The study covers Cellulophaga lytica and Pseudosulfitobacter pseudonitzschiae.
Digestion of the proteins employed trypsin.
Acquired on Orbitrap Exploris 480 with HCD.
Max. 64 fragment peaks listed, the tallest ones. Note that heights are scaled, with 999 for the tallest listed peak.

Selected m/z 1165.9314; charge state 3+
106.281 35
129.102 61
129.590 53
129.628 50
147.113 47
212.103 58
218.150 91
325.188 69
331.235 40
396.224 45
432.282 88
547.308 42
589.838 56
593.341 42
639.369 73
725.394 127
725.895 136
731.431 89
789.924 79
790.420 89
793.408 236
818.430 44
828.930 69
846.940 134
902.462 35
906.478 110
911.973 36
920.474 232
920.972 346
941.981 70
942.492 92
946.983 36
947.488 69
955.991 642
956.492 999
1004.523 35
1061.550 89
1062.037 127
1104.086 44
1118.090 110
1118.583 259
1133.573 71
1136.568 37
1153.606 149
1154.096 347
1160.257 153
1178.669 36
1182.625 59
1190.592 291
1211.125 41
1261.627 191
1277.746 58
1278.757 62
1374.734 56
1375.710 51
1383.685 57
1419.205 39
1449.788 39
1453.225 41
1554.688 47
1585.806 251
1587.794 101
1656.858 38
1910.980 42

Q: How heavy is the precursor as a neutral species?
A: The m/z less the proton mass (1.00728), all multiplied by 3, is 3494.772 Da.

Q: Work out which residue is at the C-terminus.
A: The residue is lysine (K).

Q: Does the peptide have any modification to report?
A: No modification to report.

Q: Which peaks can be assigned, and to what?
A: 129.102 y_1-H2O, 147.113 y_1, 212.103 int. PN, 218.150 y_2, 325.188 int. PNL, 331.235 y_3, 396.224 int. APNL, 432.282 y_4, 547.308 y_5, 589.838 b_11^2, 593.341 b_5, 639.369 b_12^2, 725.394 b_14^2, 725.895 b_14^2 iso1, 731.431 y_7, 789.924 b_15^2, 790.420 b_15^2 iso1, 793.408 y_16^2, 818.430 b_16^2, 828.930 y_17^2, 846.940 b_17^2, 902.462 y_18^2, 911.973 b_18-NH3^2, 920.474 b_18^2, 920.972 b_18^2 iso1, 946.983 b_19-H2O^2, 947.488 b_19-NH3^2, 955.991 b_19^2, 956.492 b_19^2 iso1, 1004.523 b_20^2, 1061.550 b_21^2, 1118.090 b_22^2, 1118.583 b_22^2 iso1, 1133.573 y_11, 1153.606 b_23^2, 1160.257 p-NH3^3, 1178.669 b_11, 1190.592 y_12, 1261.627 y_13, 1277.746 b_12, 1278.757 b_12 iso1, 1374.734 y_14, 1449.788 b_14, 1585.806 y_16, 1656.858 y_17, 1910.980 b_19

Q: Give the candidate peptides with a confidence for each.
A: KVLHDRGLSTAVGDEGGFAPNLAGGTEDALDTIAK
Conf.: 99%
Runners-up: n/a

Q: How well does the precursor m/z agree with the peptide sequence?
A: Theoretical m/z 1165.9287; mass error +2.4 ppm.

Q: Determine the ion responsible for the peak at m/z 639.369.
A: mz=639.369; ion=b_12^2; description=the first 12 residues (KVLHDRGLSTAV), charge 2+